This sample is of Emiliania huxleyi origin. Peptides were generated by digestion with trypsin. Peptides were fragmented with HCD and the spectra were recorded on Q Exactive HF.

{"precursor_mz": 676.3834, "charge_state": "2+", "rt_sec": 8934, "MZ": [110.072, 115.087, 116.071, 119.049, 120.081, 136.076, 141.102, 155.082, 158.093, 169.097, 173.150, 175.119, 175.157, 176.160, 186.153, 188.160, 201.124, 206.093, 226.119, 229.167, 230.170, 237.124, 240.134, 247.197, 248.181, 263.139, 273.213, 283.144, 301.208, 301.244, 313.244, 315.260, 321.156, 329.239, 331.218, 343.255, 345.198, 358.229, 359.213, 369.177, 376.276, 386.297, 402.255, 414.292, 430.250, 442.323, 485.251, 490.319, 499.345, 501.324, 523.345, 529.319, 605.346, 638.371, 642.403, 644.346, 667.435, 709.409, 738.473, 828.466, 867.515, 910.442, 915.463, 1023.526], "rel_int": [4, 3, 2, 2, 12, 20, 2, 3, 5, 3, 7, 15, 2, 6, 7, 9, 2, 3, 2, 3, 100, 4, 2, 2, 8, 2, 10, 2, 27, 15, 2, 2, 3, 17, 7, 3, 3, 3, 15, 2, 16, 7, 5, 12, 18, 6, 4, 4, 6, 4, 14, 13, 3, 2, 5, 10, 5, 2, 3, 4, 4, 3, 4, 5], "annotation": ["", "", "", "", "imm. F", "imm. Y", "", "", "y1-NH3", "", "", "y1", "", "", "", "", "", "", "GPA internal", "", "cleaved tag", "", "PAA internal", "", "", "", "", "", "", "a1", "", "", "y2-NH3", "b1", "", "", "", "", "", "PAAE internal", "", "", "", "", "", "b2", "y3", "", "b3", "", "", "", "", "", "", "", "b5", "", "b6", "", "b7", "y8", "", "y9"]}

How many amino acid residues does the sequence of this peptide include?
10 residues in total.

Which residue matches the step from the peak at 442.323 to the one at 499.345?
A gap of 57.022 fits glycine (G), residue mass 57.021.

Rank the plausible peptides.
[TMT6plex]-VLGPAAEFYR, probability 0.99
Probably mixed in: [TMT6plex]-EAVLADFK[TMT6plex]/2 at m/z 675.91, with 376.276 = y1; 430.250 = b2; 523.345 = y2; 529.319 = b3; 638.371 = y3; 642.403 = b4; 709.409 = y4; 828.466 = b6